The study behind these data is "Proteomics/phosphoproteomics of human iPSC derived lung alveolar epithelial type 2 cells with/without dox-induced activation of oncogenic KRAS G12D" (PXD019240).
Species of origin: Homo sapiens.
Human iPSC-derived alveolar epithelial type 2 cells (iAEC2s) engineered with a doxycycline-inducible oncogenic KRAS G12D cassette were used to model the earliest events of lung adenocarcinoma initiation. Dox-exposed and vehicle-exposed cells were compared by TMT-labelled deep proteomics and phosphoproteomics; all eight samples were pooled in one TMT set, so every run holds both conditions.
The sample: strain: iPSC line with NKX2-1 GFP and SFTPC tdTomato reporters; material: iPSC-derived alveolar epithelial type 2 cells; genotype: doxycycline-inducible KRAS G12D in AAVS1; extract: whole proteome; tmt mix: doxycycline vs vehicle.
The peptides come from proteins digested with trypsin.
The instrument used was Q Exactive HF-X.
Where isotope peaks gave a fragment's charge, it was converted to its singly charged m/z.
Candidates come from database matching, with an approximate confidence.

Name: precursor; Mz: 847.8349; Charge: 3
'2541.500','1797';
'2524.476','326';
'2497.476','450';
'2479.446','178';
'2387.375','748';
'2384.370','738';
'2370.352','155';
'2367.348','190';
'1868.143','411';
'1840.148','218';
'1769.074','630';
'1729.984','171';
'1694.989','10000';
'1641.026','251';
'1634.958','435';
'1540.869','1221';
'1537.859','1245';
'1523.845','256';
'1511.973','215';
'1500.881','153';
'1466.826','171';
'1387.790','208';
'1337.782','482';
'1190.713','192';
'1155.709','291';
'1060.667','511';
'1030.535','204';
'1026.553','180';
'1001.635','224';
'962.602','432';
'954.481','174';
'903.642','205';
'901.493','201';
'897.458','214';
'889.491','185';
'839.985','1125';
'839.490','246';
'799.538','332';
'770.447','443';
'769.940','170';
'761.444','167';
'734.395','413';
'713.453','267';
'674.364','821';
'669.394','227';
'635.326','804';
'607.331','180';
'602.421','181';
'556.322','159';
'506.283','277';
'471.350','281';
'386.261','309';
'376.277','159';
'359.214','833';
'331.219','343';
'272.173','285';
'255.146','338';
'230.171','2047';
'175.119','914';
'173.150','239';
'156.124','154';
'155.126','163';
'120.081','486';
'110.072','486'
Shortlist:
1. LK[+229.1629]NQVTQLK[+229.1629]EQVPGFTPR (99%)
Formula: C109[13C]8H195N29[15N]2O31
Explained intensity: 27%
Bond coverage: 11 of 17
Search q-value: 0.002
Protein's organism: Homo sapiens
Matched peaks: 230.17 -> whole tag | 2541.50 -> p | 175.12 -> y(1) | 674.36 -> y(6) | 1769.07 -> b(11) | 120.08 -> Imm-F | 1868.14 -> b(12) | 255.15 -> y(2)-NH3 | 272.17 -> y(2) | 471.35 -> b(2) | 713.45 -> b(4) | 1641.03 -> b(10) | 1840.15 -> a(12) | 1511.97 -> b(9) | 1387.79 -> y(10) | 1030.54 -> y(9) | 901.49 -> y(8) | 1729.98 -> y(13) | 1500.88 -> y(11)